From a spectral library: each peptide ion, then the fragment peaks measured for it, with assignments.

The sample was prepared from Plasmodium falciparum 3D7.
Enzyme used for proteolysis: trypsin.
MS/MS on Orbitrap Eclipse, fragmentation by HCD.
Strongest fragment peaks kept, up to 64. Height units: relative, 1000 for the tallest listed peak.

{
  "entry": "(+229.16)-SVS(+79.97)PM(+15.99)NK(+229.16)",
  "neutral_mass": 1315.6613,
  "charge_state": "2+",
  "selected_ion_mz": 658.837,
  "data": [[110.071, 117], [136.062, 68], [148.790, 26], [148.798, 42], [148.807, 61], [148.814, 83], [148.824, 36], [148.824, 37], [148.831, 34], [155.126, 26], [158.136, 27], [173.149, 115], [175.156, 48], [176.159, 78], [181.579, 86], [186.153, 54], [188.159, 74], [230.170, 1000, "whole tag"], [247.197, 59], [248.180, 41], [273.212, 65], [289.207, 56, "a1"], [312.049, 54], [313.244, 41], [316.219, 34], [317.202, 79, "b1"], [330.271, 34], [331.254, 74], [344.213, 27], [376.276, 238, "y1"], [385.750, 40], [386.253, 41], [388.276, 39, "a2"], [415.762, 43], [416.269, 26, "b2"], [429.768, 29], [463.308, 30], [485.292, 152, "b3-H3PO4"], [490.319, 66, "y2"], [492.305, 26], [543.823, 29], [552.830, 33], [561.328, 60], [564.806, 32], [568.846, 35], [577.851, 355], [579.338, 53], [586.856, 191], [600.844, 58], [601.339, 61], [609.850, 308, "parent-H3PO4^2+"], [618.857, 238], [626.009, 37], [626.345, 57], [632.345, 42], [650.330, 27, "parent-NH3^2+"], [670.409, 105, "y4-CH4SO"], [925.529, 27], [997.567, 44], [999.576, 36], [1000.577, 43], [1061.563, 74], [1064.572, 50], [1079.578, 34]]
}
Confidence: 0.99

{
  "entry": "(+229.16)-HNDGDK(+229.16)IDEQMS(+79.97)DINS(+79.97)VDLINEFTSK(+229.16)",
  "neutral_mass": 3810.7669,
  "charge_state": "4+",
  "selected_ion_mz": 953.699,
  "data": [[110.071, 223, "imm. H"], [120.081, 182, "imm. F"], [136.076, 82], [173.149, 106], [181.578, 140], [181.585, 134], [184.072, 63], [199.108, 109], [201.123, 67], [213.087, 89], [216.098, 106], [226.082, 87], [227.102, 115], [228.134, 83], [230.170, 1000, "whole tag"], [244.092, 113], [248.181, 217], [253.093, 78], [255.145, 88], [284.124, 72], [314.134, 63], [357.176, 62, "int INE"], [359.213, 121], [367.229, 116, "b1"], [376.275, 731, "y1"], [398.167, 208], [463.307, 452, "y2"], [472.297, 146], [489.360, 65], [505.318, 91], [564.355, 586, "y3"], [596.298, 287, "b3"], [619.847, 81, "b7^2+"], [620.348, 107, "b7^2+ iso1"], [634.360, 93], [642.974, 124], [677.361, 257, "b8^2+"], [677.862, 405, "b8^2+ iso1"], [684.375, 95], [711.423, 356, "y4"], [741.397, 116], [741.882, 96, "b9^2+"], [742.385, 193], [763.402, 151], [768.347, 152, "b5"], [768.455, 241], [792.416, 68], [805.910, 171, "b10^2+"], [806.412, 267, "b10^2+ iso1"], [840.465, 170, "y5"], [854.481, 96], [871.933, 105], [906.443, 89], [937.484, 69, "y6-NH3"], [955.948, 90], [963.454, 161, "b13-H3PO4^2+"], [963.955, 340, "b13-H3PO4^2+ iso1"], [964.456, 481, "b13-H3PO4^2+ iso2"], [1020.499, 144], [1077.514, 67], [1078.019, 109], [1084.573, 98], [1112.032, 77], [1219.076, 78]]
}
Confidence: 0.99